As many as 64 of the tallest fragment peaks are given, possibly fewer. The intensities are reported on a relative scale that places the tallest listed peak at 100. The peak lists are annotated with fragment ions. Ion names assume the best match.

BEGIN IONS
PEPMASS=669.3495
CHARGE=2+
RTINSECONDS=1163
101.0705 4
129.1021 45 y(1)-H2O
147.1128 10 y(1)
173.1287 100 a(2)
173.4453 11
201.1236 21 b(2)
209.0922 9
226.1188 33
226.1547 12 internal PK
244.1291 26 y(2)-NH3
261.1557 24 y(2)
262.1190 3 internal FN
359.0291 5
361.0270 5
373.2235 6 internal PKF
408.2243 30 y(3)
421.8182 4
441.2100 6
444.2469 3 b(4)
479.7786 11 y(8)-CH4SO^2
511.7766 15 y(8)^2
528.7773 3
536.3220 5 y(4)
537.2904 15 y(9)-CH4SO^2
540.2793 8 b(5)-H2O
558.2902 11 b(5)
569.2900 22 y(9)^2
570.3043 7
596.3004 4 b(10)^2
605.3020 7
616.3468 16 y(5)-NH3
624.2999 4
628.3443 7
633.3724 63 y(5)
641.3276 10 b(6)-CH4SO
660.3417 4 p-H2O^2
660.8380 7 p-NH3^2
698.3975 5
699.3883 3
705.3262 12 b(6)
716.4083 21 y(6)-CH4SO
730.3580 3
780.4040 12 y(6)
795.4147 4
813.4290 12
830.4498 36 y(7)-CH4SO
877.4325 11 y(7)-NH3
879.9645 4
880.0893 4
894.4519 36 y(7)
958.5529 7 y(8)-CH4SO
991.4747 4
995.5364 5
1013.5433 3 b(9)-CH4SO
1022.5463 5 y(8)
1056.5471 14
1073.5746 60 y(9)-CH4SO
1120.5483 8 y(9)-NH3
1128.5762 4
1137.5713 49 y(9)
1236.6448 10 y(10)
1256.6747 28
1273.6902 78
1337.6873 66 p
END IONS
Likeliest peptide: TVDKNM(ox)PKFNK, 99%
Molecular formula: C58H96N16O18S; Calculated monoisotopic mass: 1336.6809 Da; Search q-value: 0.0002; From protein: WD repeat-containing protein 48 (WDR48, Q8TAF3); Position in protein: 554-564

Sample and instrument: Sample: Homo sapiens. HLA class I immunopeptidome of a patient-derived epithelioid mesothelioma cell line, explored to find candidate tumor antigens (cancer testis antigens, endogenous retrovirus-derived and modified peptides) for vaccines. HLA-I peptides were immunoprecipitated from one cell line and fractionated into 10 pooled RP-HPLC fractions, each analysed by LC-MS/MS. Protease treatment was omitted before the peptides were measured. The data come from Orbitrap Fusion.